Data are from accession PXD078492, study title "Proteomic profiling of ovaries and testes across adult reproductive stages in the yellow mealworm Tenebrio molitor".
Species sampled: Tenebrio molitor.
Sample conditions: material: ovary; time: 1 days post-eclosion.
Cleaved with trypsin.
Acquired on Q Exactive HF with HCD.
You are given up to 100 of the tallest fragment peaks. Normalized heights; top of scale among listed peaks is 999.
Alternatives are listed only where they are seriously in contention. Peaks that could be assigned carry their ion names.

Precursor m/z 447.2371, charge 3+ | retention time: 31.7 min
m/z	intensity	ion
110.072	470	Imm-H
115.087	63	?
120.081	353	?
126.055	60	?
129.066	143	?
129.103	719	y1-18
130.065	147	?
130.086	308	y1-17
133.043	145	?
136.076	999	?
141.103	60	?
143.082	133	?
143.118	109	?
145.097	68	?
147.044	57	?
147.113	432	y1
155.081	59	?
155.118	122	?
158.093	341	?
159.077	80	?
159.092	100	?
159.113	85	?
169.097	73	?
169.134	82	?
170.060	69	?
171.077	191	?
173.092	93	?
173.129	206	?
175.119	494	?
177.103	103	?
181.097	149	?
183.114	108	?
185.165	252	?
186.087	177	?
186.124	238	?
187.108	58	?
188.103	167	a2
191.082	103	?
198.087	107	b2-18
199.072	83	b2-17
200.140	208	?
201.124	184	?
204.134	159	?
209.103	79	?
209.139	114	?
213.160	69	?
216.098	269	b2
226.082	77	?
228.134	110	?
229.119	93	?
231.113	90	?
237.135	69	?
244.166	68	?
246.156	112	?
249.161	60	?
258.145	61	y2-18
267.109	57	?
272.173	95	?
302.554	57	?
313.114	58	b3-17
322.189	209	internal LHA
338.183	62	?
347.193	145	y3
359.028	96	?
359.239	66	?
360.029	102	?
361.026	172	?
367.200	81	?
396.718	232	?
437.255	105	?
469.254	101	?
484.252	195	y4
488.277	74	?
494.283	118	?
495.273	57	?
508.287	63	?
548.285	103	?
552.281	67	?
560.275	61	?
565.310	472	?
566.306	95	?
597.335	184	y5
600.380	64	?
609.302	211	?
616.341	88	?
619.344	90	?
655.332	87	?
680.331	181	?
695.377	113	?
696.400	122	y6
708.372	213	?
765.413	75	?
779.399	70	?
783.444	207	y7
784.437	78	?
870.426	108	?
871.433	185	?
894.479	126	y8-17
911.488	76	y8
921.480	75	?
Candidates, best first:
* NTNVQSVLHAEK: 0.99
Elemental formula: C56H94N18O20 | Calculated mass: 1338.6892 Da | Precursor error: +0.2 ppm | Cleavages seen: 8 of 11 | From protein: Cullin-3 (GEV33_010066, A0A8J6HEJ6) | Observed mass: 1338.689 Da | Stretches of unproven order: N1-T2, N3-V4, A10-E11